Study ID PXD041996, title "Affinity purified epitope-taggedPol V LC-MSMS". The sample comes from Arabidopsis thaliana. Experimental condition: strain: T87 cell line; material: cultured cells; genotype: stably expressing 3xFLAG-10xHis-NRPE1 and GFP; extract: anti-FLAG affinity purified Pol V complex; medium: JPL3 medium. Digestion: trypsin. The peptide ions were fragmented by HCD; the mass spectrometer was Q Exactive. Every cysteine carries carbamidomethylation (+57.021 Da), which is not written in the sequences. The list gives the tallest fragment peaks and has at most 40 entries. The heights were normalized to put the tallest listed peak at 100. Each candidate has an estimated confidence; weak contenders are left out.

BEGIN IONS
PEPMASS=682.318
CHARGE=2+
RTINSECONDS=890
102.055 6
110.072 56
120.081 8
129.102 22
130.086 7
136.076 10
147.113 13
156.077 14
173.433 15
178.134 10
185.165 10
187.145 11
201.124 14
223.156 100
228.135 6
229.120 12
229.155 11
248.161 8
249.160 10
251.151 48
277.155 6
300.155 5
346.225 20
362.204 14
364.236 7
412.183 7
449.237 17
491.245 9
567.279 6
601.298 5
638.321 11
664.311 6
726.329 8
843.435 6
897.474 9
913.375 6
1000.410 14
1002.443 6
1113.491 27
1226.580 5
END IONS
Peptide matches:
1) HILSCDFENTK	99%
Calculated monoisotopic mass: 1362.6238 Da; Cleavages seen: 9 of 10; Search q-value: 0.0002; Neutral mass: 1362.621 Da; Order not fixed by the main ion series: C5-D6
Explained peaks: 102.055 imm(E) | 110.072 imm(H) | 120.081 imm(F) | 129.102 y1-H2O | 130.086 y1-NH3 | 147.113 y1 | 201.124 int(LS) | 223.156 a2 | 248.161 y2 | 251.151 b2 | 346.225 b3-H2O | 362.204 y3 | 364.236 b3 | 491.245 y4 | 638.321 y5 | 726.329 b6 | 913.375 y7 | 1000.410 y8 | 1002.443 b8 | 1113.491 y9 | 1226.580 y10